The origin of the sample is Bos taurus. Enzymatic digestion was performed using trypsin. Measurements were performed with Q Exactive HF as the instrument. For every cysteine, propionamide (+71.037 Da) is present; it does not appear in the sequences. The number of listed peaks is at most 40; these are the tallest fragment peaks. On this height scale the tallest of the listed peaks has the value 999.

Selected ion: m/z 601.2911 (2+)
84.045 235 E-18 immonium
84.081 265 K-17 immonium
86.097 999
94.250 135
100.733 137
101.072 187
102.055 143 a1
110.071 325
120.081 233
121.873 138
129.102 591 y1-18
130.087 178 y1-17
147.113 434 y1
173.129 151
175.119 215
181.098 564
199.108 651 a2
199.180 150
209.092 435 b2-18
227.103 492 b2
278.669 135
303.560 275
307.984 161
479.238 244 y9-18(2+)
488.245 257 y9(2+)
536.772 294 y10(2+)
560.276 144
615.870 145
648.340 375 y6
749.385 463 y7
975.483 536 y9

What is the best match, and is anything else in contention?
EPPETGMDVVK
ID confidence: almost certain